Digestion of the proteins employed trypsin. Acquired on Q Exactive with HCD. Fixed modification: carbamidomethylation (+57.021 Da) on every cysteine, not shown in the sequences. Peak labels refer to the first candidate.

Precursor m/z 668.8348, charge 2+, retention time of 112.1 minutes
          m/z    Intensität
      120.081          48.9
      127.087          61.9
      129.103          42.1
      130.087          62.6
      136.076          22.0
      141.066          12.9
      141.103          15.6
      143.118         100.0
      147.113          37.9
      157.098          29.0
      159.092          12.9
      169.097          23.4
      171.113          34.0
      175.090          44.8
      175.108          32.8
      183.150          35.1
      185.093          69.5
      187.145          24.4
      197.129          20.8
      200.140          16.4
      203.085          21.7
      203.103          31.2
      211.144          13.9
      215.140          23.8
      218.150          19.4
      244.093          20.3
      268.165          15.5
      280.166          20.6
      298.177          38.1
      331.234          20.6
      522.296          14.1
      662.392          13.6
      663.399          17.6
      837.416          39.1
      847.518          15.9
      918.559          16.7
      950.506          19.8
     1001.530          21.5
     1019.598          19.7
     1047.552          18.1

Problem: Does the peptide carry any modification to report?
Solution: Negative.

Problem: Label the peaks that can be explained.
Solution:
y1	147.11
y4	522.30
y6	837.42
y7	950.51
y8	1047.55
b2	203.09
y1-H2O	129.10
y1-NH3	130.09
a2	175.09
SPL-H2O internal	280.17
SPL internal	298.18
F immonium	120.08
W immonium	159.09

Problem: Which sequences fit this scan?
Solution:
- AMSPLWEDFIK, 99%

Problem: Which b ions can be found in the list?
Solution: b2.

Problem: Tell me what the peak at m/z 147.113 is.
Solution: m/z 147.113 is labelled y1, which refers to the last residue (K), charge 1+.

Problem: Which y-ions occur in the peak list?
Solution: y1, y4, y6, y7 and y8.